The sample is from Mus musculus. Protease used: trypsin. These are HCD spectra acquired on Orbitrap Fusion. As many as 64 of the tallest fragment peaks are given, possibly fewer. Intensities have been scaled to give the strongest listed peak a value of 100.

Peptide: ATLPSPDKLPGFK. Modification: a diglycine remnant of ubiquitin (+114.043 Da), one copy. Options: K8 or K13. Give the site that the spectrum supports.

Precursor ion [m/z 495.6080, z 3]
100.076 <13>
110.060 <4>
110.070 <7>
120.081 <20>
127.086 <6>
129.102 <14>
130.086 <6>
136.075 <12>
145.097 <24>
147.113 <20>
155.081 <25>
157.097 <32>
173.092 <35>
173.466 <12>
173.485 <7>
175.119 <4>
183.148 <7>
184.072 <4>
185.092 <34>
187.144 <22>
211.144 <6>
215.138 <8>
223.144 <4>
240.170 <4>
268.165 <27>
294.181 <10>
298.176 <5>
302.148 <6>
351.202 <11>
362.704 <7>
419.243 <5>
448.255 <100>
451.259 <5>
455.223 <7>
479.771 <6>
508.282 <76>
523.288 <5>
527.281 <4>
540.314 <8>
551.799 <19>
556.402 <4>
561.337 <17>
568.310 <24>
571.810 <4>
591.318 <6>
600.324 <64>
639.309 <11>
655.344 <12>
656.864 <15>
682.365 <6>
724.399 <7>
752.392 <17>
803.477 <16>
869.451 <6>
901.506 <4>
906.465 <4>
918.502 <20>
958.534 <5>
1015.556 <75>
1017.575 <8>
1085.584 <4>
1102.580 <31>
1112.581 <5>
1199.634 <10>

K8, not K13, is consistent with y1+ at 147.113, y4+ at 448.255 and y5+ at 561.337. Assigned site K8: ATLPSPDK(gg)LPGFK.

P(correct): 99%
Peak assignments:
  448.26 y4+
  508.28 y8++
  1015.56 y8+
  600.32 y10++
  173.09 b2+
  185.09 int(PS)
  157.10 int(PS-CO)
  1102.58 y9+
  268.17 b3-H2O+
  155.08 b2-H2O+
  568.31 int(PDK(gg)L)
  145.10 a2+
  187.14 int(TL-CO)
  918.50 y7+
  120.08 imm(F)
  147.11 y1+
  551.80 y9++
  752.39 int(PSPDK(gg)L)
  561.34 y5+
  803.48 y6+
  656.86 y11++
  129.10 y1-H2O+
  351.20 y3+
  639.31 int(PSPDK(gg))
  294.18 y2+
  1199.63 y10+
  215.14 int(TL)
  455.22 int(PDK(gg))
  183.15 int(LP-CO)
  211.14 int(LP)
  130.09 y1-NH3+
  302.15 int(PGF)
  591.32 y10-H2O++
  298.18 int(LPS)
  906.47 b8-H2O+